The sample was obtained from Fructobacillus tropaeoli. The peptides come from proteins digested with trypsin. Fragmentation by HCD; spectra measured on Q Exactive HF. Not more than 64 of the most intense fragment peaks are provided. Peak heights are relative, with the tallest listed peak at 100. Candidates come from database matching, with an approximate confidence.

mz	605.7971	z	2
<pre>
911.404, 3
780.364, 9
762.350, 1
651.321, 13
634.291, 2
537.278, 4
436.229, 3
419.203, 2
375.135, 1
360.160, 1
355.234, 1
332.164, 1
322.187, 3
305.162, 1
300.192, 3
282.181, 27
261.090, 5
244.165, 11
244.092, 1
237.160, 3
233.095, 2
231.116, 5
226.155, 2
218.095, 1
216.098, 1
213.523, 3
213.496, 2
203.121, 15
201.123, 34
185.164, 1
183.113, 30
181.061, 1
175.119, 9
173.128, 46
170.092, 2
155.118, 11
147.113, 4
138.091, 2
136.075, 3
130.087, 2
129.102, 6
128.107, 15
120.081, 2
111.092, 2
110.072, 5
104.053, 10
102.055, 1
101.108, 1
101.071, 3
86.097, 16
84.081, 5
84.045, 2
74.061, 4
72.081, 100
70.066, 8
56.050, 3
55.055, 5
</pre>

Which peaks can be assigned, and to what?
175.119: y1; 322.187: y2; 436.229: y3; 537.278: y4; 651.321: y5; 780.364: y6; 911.404: y7; 201.123: b2; 300.192: b3; 305.162: y2-NH3; 419.203: y3-NH3; 634.291: y5-NH3; 762.350: y6-H2O; 183.113: b2-H2O; 282.181: b3-H2O; 173.128: a2; 203.121: internal VM-CO; 216.098: internal NT; 231.116: internal VM; 233.095: internal ME-CO; 244.092: internal EN; 261.090: internal ME; 332.164: internal TVM; 360.160: internal VME; 375.135: internal MEN; 72.081: imm(V); 74.061: imm(T); 84.045: imm(E-H2O); 102.055: imm(E); 104.053: imm(M); 120.081: imm(F)

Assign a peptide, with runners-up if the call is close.
VTVMENTNFR, probability 0.99

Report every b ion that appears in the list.
b2 and b3.

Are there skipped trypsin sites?
No, none.

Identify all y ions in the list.
y1, y2, y3, y4, y5, y6 and y7.